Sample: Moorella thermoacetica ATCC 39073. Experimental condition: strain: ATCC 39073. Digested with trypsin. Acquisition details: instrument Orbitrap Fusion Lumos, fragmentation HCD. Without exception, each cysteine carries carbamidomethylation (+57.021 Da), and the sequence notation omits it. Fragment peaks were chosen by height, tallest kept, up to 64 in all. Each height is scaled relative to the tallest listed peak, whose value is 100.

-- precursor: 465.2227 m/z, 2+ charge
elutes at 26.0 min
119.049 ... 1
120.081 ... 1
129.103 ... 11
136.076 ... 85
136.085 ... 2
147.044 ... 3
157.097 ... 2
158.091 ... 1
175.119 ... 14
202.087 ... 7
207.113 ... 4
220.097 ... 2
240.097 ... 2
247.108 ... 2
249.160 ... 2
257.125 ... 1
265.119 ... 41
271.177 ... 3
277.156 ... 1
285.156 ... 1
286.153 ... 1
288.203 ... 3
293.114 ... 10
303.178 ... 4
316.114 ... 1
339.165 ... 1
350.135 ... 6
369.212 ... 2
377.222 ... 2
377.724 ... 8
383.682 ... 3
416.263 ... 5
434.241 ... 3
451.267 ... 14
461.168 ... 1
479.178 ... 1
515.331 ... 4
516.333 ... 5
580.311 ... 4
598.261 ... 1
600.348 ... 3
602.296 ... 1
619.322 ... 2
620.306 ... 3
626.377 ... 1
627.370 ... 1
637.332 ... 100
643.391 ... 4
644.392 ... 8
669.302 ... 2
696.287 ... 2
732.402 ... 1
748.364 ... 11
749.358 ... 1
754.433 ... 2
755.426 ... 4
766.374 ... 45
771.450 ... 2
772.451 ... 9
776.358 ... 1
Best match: YEGEYIR
ID confidence: confident
Next best: none found
PTMs: none
Formula: C42H60N10O14
Mass error: +1.9 ppm
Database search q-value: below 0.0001
Measured neutral mass: 928.431 Da
Peak labels: 175.119 is y1+ +R, 288.203 is y2+ +I, 451.267 is y3+ +Y, 580.311 is y4+ +E, 637.332 is y5+ +G, 766.374 is y6+ +E, 293.114 is b2+ +YE, 350.135 is b3+ +G, 479.178 is b4+ +E, 158.091 is y1-NH3+, 271.177 is y2-NH3+, 434.241 is y3-NH3+, 619.322 is y5-H2O+, 620.306 is y5-NH3+, 748.364 is y6-H2O+, 461.168 is b4-H2O+, 265.119 is a2+, 249.160 is int. YI-CO, 277.156 is int. YI, 316.114 is int. EGE, 136.076 is imm. Y
Probably mixed in: GVQQVLQR (2+), giving 157.097 is b2+, 285.156 is b3+, 303.178 is y2+, 416.263 is y3+, 515.331 is y4+, 643.391 is y5+, 771.450 is y6+